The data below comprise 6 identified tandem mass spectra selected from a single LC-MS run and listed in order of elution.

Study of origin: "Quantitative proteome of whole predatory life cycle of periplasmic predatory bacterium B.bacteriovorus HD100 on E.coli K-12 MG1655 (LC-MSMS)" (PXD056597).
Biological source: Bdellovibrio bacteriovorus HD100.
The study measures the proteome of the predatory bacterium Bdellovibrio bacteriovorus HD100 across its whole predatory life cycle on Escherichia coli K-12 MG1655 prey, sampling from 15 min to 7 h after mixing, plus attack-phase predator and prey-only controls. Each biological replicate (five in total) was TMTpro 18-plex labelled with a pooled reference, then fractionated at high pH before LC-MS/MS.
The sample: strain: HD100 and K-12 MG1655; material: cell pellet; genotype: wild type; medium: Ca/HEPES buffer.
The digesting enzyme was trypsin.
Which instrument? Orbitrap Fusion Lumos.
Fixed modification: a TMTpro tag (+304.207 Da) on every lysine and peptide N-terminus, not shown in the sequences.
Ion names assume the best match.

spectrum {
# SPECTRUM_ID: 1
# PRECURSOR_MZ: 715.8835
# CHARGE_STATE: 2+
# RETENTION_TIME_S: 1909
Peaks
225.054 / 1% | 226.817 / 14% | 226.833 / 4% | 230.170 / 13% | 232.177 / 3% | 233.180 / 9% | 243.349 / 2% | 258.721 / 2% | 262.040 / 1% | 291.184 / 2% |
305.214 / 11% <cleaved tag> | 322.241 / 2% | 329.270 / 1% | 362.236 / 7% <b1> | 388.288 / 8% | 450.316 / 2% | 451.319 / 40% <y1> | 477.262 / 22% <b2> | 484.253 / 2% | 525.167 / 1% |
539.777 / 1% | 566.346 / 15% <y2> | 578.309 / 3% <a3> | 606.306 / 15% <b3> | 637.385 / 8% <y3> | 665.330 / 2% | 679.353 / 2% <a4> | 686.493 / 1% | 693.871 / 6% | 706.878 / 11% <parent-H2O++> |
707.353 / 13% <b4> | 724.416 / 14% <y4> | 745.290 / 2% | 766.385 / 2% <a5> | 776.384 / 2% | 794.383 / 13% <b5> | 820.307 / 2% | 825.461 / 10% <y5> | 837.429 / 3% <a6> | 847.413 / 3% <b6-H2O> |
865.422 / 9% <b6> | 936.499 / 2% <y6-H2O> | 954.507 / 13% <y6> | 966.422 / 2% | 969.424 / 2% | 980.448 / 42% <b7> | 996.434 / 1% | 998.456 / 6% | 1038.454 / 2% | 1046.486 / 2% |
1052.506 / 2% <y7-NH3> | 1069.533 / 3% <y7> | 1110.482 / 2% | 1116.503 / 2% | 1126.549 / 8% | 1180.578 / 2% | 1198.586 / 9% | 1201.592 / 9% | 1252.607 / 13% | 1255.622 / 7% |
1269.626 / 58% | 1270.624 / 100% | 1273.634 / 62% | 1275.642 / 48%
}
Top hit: GDETSADK, probability 99%
Modified residues: only the fixed ones; Calculated mass: 1429.7546 Da; Precursor mass error: -1.5 ppm; Observed mass: 1429.752 Da

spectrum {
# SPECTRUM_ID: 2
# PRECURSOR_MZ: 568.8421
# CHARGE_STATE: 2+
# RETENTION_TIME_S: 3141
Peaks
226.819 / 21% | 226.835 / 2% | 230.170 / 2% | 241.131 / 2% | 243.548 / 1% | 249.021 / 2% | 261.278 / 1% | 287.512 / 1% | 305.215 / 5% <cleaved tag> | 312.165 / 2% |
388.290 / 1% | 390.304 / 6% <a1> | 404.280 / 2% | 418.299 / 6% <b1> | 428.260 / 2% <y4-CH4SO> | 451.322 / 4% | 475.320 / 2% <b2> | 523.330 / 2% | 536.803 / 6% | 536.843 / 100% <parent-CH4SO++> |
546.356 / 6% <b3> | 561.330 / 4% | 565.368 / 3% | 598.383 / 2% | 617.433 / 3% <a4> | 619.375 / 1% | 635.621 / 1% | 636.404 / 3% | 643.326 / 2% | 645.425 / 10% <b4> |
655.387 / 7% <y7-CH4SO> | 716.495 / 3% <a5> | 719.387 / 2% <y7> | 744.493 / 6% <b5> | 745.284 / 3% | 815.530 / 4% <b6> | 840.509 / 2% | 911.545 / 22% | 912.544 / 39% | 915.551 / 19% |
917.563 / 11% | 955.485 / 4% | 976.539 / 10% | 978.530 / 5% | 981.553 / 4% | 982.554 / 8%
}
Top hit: IGAVVAM(+15.99)R, probability 90%
Modified residues: oxidation on M7; Calculated mass: 1135.6708 Da; Precursor mass error: -1.0 ppm; Observed mass: 1135.670 Da

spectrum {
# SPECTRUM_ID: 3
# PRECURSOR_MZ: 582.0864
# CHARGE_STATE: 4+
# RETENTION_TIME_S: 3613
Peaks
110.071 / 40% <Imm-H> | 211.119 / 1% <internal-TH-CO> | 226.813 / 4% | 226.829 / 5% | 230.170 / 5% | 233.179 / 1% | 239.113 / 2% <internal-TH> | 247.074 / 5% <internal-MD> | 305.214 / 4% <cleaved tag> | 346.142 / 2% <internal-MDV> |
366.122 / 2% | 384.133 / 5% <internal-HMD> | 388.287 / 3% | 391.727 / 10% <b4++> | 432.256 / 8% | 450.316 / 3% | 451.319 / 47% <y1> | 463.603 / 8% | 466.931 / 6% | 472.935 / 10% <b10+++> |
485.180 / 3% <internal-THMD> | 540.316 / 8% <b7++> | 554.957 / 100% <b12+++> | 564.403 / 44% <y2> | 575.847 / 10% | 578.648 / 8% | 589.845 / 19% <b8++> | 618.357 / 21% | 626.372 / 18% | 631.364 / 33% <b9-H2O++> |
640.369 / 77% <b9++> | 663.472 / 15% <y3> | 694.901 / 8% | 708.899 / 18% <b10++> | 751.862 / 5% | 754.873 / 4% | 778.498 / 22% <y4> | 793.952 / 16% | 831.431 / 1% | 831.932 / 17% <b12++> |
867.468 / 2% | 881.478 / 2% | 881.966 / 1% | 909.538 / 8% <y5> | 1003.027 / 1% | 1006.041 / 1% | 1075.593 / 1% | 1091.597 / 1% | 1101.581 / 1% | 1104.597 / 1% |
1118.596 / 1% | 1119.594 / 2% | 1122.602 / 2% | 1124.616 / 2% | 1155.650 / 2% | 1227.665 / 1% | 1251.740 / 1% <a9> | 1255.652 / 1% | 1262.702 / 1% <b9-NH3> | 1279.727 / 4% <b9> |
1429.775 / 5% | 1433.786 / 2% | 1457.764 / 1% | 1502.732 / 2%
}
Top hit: GTYRPVTVTHMDVLK, probability 99%
Modified residues: only the fixed ones; Calculated mass: 2324.3172 Da; Precursor mass error: -0.3 ppm; Observed mass: 2324.316 Da

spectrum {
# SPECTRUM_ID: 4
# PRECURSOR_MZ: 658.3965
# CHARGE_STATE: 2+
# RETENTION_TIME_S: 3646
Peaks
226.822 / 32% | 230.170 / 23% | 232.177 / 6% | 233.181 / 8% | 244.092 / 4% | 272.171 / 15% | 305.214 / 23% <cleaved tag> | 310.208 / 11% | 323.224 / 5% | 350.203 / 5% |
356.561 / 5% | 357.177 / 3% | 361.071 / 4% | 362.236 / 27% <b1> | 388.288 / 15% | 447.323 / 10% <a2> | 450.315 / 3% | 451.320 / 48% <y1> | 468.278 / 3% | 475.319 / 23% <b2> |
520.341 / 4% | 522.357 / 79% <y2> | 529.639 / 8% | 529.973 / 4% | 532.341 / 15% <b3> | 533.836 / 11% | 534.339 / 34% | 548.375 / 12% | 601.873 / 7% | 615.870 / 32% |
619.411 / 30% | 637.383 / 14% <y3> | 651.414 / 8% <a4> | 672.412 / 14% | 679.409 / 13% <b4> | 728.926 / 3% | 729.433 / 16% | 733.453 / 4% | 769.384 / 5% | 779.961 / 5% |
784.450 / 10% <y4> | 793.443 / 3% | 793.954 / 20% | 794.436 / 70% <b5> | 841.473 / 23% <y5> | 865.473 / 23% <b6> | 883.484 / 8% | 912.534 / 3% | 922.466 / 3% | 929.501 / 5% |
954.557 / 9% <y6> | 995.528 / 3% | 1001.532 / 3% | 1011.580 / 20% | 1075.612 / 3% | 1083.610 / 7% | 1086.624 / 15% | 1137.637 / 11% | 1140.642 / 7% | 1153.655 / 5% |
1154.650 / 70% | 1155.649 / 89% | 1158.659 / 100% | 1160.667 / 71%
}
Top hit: GLGFDAK, probability 99%
Modified residues: only the fixed ones; Calculated mass: 1314.7793 Da; Precursor mass error: -0.6 ppm; Observed mass: 1314.778 Da

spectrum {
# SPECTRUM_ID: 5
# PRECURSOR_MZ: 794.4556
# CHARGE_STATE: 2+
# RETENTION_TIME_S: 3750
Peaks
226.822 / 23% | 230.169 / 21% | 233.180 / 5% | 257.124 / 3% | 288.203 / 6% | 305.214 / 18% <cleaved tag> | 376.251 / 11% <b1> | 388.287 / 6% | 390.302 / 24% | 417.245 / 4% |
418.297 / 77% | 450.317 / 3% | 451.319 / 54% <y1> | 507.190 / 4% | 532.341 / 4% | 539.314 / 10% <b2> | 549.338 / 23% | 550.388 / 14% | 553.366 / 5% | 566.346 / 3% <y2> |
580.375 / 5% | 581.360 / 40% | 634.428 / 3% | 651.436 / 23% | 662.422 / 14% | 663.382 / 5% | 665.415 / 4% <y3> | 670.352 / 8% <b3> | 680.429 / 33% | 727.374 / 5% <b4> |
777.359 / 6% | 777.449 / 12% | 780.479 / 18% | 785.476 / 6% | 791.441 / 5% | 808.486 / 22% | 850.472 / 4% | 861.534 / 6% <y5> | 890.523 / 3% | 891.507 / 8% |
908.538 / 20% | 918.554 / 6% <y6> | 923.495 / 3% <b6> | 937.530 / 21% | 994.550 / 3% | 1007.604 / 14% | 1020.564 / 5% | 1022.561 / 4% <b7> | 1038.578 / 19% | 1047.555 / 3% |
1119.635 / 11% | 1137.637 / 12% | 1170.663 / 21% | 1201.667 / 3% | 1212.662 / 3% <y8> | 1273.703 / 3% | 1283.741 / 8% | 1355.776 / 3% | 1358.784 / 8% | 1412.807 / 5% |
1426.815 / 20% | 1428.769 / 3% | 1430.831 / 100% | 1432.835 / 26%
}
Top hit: AYMGPVVDK, probability 90%
Modified residues: only the fixed ones; Calculated mass: 1586.8987 Da; Precursor mass error: -1.3 ppm; Observed mass: 1586.897 Da
Probable second peptide in the scan: LYVQETVK, charge 2, m/z 794.48; its peaks: y2 550.388, b2 581.360, y3 651.436, b3 680.429, y4 780.479, b4 808.486, y5 908.538, b5 937.530, y6 1007.604, b6 1038.578, b7 1137.637, y7 1170.663

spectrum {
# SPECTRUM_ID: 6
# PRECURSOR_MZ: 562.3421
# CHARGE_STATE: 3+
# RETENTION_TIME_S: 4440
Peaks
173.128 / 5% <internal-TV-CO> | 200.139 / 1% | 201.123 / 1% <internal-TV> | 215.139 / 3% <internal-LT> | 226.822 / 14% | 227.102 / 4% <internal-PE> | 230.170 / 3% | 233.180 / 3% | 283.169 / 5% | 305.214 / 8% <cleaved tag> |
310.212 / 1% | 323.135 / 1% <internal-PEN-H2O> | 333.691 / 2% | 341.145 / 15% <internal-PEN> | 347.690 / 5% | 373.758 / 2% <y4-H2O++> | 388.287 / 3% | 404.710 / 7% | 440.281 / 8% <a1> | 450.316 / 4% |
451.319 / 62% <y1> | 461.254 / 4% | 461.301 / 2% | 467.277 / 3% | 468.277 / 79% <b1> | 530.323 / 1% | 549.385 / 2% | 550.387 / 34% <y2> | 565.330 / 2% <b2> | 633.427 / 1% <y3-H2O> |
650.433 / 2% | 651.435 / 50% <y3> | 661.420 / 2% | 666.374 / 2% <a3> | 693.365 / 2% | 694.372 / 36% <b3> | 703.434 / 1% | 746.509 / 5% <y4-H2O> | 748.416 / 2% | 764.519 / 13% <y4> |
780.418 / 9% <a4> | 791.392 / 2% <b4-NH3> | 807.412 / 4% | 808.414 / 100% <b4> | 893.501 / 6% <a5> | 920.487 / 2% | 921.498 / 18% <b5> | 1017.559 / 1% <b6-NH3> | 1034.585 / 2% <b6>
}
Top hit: YPENILTVK, probability 99%
Modified residues: only the fixed ones; Calculated mass: 1684.0057 Da; Precursor mass error: -0.7 ppm; Observed mass: 1684.004 Da